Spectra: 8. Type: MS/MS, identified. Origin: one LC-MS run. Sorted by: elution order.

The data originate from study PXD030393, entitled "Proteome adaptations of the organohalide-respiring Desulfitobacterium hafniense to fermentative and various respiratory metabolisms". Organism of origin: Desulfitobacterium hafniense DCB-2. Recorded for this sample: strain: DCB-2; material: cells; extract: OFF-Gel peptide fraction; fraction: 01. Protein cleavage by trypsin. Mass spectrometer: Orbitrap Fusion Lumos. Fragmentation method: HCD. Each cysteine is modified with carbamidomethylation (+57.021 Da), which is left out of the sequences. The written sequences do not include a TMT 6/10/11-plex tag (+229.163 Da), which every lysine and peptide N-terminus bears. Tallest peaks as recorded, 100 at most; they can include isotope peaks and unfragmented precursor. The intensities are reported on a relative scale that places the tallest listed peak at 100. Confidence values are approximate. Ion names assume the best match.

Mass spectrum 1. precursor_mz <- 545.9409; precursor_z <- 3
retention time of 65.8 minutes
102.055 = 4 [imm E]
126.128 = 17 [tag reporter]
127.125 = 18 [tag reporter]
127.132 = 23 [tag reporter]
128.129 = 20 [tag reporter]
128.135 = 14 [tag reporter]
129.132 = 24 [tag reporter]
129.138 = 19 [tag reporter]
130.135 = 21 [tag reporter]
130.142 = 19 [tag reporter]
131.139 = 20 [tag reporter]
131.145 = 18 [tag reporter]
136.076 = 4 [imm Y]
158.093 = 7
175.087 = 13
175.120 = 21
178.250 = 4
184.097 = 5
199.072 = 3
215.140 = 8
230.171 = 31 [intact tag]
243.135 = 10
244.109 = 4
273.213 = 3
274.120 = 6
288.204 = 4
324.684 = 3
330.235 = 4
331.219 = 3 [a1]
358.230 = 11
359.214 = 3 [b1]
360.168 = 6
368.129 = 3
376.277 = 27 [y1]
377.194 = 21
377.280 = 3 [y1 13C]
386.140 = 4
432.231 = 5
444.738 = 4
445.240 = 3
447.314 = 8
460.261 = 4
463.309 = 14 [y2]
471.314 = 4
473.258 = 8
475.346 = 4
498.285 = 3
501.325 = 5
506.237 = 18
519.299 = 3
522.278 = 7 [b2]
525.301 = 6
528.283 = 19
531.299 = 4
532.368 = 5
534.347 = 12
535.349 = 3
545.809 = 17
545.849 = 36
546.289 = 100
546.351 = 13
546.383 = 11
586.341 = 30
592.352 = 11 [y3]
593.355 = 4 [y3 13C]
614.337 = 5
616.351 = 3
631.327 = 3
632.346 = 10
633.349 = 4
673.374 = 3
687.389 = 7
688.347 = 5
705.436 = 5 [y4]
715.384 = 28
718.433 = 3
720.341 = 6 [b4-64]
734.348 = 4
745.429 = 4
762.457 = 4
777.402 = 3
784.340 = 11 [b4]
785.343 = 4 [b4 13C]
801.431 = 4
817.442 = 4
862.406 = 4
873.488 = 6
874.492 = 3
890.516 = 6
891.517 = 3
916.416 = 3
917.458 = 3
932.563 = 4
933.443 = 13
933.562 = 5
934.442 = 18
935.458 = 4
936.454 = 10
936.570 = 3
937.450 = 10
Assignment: EYM(+15.99)DM(+15.99)IESK
Certainty: probable, 90%
Not ruled out: none
Molecular formula: C64[13C]8H116N12[15N]2O24S2
Organism: Desulfitobacterium hafniense
Observed mass: 1634.801 Da
Stretches of unproven order: M3-D4

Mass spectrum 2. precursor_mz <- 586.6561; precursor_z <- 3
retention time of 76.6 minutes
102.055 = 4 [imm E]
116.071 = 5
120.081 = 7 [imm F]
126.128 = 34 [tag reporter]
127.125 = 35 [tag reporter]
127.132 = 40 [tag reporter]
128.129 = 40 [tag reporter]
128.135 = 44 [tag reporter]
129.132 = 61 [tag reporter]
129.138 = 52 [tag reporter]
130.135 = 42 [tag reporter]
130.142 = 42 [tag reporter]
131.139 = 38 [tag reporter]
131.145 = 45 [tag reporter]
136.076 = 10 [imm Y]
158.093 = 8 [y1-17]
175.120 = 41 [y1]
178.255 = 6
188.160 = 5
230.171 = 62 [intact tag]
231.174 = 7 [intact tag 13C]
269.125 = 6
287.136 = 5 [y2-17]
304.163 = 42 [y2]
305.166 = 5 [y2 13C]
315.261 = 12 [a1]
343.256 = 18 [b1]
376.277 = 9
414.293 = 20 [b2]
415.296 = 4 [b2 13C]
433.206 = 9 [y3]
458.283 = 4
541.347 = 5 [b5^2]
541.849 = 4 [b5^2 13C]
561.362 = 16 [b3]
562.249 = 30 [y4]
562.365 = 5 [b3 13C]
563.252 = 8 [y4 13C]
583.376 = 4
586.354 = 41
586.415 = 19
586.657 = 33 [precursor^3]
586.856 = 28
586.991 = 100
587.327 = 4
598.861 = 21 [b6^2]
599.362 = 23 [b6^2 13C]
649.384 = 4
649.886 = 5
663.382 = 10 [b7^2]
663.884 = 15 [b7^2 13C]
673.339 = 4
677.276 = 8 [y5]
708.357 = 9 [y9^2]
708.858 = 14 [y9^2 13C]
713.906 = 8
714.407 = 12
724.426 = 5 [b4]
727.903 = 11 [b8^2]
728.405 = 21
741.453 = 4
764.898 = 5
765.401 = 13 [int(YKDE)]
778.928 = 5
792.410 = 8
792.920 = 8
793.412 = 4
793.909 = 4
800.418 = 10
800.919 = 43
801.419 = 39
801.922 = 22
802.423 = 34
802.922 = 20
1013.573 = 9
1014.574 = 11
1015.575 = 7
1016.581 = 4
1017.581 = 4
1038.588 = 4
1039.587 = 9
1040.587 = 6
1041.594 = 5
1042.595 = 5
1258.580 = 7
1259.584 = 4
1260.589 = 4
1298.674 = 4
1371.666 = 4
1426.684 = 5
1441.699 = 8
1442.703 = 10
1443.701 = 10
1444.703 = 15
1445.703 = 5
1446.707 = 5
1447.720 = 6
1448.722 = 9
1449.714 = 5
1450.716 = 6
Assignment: LAFYKDEEER
Certainty: confident, 99%
Not ruled out: none
Molecular formula: C74[13C]8H126N16[15N]2O24
Organism: Desulfitobacterium hafniense
Observed mass: 1756.946 Da
Stretches of unproven order: none

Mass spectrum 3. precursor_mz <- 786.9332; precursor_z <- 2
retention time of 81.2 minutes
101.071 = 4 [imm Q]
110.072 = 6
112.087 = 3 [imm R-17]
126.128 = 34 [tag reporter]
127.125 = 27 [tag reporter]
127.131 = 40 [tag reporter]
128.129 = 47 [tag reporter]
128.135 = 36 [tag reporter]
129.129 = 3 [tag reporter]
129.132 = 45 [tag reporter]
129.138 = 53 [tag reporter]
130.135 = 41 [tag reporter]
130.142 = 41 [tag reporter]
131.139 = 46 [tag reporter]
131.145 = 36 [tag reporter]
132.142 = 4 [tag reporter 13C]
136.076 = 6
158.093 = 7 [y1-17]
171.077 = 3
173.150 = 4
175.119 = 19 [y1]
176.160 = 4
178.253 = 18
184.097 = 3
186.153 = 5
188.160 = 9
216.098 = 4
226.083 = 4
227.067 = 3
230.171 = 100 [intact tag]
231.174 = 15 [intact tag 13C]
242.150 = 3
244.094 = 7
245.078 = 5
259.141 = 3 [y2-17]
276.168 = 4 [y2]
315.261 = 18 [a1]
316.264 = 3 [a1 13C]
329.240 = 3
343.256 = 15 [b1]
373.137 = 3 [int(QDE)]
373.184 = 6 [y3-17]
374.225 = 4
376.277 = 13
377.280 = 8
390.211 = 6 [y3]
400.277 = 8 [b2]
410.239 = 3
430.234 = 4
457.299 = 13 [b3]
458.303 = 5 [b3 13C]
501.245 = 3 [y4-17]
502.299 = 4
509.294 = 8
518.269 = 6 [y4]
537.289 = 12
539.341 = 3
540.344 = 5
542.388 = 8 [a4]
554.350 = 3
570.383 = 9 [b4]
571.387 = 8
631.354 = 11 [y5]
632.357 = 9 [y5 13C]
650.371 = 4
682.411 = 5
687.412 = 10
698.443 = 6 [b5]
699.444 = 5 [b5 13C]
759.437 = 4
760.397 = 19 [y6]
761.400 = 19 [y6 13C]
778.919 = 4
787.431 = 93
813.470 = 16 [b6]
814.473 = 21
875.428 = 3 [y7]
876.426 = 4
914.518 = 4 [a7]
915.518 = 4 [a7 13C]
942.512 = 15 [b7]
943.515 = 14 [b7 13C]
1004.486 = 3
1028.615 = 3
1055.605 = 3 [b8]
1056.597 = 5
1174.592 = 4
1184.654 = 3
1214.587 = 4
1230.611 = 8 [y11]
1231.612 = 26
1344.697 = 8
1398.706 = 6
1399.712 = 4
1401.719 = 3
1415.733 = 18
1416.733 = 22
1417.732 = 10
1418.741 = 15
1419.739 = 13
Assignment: IGGLQDELQNTR
Certainty: confident, 99%
Not ruled out: none
Molecular formula: C63[13C]4H114N19[15N]O23
Organism: Desulfitobacterium hafniense
Observed mass: 1571.852 Da
Stretches of unproven order: none

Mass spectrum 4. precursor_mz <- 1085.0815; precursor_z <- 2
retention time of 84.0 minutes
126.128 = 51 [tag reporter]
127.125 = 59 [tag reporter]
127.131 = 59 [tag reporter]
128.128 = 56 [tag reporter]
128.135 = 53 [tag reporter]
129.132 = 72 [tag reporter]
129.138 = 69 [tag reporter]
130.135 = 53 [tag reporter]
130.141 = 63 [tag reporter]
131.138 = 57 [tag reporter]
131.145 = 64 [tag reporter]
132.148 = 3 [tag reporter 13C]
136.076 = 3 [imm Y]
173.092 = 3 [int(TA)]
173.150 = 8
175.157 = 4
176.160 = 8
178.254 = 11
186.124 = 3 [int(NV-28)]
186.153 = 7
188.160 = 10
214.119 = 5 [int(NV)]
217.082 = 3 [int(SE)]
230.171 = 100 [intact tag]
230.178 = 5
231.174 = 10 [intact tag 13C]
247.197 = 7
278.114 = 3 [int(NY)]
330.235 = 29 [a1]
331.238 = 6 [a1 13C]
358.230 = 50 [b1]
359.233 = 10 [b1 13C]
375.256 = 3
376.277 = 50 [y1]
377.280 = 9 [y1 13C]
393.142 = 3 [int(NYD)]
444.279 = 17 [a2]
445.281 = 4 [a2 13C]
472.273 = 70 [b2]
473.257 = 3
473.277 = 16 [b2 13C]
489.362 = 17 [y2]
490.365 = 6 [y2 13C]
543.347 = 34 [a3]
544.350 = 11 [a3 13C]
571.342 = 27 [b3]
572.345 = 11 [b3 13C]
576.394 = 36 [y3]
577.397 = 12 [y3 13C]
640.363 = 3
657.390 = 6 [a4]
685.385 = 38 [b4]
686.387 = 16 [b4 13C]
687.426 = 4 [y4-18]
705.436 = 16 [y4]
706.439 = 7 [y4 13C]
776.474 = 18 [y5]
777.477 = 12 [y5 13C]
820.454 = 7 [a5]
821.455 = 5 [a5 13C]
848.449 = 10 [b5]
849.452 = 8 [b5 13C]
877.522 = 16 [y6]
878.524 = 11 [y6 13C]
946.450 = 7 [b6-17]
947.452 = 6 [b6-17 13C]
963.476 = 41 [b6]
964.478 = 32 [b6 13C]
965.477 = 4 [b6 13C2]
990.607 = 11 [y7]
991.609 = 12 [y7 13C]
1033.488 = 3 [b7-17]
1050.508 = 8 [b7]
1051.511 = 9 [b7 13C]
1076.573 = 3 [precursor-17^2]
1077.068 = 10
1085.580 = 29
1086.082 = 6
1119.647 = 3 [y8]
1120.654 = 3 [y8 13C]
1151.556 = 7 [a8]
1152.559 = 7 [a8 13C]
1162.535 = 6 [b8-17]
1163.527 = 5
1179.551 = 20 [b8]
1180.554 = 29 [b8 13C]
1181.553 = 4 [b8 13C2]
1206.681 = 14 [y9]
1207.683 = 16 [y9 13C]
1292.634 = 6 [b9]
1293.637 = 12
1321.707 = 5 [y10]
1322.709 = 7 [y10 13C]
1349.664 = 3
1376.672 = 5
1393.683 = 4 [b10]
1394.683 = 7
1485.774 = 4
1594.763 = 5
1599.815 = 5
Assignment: QNVNYDSELTAESLK
Certainty: confident, 99%
Not ruled out: none
Molecular formula: C88[13C]8H155N21[15N]2O33
Organism: Desulfitobacterium hafniense
Observed mass: 2168.148 Da
Stretches of unproven order: none

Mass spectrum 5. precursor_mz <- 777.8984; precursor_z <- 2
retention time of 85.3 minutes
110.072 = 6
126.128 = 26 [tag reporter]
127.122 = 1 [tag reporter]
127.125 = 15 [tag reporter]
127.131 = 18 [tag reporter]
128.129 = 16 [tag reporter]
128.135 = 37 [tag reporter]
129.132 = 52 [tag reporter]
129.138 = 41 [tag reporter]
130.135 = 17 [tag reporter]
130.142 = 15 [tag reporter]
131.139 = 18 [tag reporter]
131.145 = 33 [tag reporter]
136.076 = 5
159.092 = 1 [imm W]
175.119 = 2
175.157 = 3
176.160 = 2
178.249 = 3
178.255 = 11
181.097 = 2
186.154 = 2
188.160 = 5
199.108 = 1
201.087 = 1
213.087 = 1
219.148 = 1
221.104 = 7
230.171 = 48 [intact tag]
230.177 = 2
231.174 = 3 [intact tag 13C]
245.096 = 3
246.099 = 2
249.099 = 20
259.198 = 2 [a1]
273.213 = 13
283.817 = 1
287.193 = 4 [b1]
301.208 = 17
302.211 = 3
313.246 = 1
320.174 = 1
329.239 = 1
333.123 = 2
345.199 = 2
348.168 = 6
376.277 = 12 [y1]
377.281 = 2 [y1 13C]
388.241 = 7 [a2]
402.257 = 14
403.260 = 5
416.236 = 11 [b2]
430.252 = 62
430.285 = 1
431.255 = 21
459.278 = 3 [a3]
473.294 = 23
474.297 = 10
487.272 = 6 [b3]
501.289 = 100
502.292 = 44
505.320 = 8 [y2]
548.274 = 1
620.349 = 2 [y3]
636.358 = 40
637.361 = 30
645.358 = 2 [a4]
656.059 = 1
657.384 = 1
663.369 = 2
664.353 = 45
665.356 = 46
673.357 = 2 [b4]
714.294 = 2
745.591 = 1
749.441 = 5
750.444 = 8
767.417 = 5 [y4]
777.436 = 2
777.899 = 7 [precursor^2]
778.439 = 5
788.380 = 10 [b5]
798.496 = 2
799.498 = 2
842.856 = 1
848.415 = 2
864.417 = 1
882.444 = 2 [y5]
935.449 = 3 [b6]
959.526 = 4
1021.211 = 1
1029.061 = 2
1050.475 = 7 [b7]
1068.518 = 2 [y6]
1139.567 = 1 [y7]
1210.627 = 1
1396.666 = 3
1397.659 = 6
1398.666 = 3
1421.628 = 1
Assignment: GEAWDFDEK
Certainty: probable, 90%
Not ruled out: none
Molecular formula: C65[13C]8H105N13[15N]2O22
Organism: Desulfitobacterium hafniense
Observed mass: 1553.782 Da
Stretches of unproven order: none

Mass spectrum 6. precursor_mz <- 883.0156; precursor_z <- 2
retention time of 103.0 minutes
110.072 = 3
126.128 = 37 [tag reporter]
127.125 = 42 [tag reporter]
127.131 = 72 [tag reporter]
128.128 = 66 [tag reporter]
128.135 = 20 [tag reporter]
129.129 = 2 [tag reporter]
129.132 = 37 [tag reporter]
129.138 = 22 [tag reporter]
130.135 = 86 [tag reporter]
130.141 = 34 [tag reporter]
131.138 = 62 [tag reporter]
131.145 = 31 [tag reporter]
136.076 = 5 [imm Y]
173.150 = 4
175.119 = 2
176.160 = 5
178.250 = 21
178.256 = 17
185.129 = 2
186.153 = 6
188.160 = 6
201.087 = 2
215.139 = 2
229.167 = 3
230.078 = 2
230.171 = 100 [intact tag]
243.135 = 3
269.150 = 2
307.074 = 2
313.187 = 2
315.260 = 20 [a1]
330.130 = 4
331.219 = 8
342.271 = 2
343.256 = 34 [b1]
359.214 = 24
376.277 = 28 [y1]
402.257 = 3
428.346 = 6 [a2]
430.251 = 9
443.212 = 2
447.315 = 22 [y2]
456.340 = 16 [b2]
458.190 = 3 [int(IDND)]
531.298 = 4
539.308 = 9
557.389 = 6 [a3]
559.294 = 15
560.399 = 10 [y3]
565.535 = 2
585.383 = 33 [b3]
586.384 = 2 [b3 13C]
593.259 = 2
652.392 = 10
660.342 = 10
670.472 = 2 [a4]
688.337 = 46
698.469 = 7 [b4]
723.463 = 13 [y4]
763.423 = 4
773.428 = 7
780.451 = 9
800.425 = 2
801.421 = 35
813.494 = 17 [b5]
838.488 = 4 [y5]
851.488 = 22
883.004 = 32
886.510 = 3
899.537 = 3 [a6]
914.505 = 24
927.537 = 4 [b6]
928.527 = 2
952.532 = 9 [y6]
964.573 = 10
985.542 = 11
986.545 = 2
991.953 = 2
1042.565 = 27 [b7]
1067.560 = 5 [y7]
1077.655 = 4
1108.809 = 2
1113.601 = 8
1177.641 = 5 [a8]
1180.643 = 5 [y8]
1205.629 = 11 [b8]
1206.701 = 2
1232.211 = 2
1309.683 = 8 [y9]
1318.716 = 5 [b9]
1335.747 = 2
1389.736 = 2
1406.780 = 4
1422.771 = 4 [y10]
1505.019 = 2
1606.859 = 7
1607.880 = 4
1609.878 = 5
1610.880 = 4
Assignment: LIEIDNDYLAK
Certainty: confident, 99%
Not ruled out: none
Molecular formula: C75[13C]8H135N15[15N]2O24
Organism: Desulfitobacterium hafniense
Observed mass: 1764.017 Da
Stretches of unproven order: none

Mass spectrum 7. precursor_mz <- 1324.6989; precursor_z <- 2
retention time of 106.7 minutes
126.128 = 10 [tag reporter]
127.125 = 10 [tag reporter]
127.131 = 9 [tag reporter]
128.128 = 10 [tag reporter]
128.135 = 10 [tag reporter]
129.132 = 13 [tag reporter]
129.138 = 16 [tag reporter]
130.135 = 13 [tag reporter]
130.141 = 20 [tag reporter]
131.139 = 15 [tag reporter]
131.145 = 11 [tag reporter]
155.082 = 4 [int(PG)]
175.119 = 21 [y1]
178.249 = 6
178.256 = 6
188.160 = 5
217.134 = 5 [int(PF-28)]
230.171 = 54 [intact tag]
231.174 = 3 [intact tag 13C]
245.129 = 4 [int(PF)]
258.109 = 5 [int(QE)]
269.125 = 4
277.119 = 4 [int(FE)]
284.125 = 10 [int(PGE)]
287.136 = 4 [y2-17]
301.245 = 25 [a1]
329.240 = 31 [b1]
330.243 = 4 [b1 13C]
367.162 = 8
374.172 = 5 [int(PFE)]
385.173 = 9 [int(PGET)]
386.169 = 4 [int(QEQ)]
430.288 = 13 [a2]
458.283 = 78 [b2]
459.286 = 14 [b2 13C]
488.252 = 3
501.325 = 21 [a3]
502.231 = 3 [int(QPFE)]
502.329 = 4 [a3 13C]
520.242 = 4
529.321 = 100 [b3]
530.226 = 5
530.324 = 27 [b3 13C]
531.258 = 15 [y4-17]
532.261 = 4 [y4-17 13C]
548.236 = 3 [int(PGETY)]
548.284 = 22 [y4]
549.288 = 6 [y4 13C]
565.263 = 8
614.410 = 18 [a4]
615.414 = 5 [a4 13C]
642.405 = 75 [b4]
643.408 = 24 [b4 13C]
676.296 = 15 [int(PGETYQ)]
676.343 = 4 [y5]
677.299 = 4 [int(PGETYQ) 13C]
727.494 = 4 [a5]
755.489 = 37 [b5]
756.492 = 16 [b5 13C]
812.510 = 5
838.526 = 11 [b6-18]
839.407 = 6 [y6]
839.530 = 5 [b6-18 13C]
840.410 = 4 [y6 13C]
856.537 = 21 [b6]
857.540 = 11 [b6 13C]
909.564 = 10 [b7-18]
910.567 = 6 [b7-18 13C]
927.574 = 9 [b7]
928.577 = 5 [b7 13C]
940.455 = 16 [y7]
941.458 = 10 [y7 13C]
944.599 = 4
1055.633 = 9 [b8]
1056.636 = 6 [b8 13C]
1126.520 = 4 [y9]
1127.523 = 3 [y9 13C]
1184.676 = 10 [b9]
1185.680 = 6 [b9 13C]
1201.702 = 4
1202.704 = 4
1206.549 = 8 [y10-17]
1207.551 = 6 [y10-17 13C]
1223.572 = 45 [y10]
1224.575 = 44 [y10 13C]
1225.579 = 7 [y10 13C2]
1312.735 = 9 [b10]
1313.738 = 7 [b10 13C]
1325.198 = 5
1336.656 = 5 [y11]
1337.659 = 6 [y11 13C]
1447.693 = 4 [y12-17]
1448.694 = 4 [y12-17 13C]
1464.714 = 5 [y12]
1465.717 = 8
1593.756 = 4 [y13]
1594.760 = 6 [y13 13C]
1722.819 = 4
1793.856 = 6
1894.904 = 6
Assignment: VEAILTAQEQIPGETYQPFER
Certainty: confident, 99%
Not ruled out: none
Molecular formula: C116[13C]4H187N28[15N]O38
Organism: Desulfitobacterium hafniense
Observed mass: 2647.383 Da
Stretches of unproven order: G13-E14, P18-E20

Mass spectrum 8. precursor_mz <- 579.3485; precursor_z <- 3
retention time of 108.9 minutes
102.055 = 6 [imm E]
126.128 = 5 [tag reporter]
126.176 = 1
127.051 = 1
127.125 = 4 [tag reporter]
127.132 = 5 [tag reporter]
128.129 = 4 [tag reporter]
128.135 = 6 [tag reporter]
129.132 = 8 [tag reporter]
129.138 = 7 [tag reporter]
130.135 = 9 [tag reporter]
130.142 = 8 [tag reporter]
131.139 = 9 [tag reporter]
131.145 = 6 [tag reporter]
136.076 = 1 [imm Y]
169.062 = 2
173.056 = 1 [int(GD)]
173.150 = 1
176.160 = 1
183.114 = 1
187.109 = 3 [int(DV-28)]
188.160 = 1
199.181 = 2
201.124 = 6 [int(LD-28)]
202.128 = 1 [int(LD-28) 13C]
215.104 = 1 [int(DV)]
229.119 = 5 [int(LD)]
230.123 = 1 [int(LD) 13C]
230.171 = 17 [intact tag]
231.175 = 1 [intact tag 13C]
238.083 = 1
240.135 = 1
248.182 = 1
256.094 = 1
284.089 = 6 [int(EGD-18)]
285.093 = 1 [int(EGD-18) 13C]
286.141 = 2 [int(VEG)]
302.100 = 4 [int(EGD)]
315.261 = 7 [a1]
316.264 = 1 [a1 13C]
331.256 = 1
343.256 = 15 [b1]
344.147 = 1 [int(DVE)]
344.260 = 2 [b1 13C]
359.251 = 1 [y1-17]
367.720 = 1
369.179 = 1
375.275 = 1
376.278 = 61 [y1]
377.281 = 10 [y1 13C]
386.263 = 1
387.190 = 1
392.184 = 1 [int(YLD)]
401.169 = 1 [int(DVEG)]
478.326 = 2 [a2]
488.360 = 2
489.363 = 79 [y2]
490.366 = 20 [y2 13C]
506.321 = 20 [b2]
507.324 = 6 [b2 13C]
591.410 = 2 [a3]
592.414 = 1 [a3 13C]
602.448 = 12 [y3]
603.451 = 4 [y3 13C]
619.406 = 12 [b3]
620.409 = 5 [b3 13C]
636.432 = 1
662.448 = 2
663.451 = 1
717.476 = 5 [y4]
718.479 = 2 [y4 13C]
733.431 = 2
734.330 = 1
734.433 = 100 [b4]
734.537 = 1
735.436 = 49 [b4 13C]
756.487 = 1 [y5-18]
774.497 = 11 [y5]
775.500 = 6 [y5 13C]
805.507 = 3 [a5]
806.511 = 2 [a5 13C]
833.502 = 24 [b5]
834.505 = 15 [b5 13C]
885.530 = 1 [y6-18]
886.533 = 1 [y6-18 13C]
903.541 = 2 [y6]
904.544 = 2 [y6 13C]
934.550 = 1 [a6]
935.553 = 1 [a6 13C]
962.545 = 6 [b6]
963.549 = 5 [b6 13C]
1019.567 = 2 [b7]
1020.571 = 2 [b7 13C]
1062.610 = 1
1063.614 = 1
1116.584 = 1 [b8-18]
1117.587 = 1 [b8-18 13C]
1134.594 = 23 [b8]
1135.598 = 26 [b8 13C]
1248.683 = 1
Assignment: IYLDVEGDIIK
Certainty: confident, 99%
Not ruled out: none
Molecular formula: C75[13C]8H136N14[15N]2O23
Organism: Desulfitobacterium hafniense
Observed mass: 1735.024 Da
Stretches of unproven order: none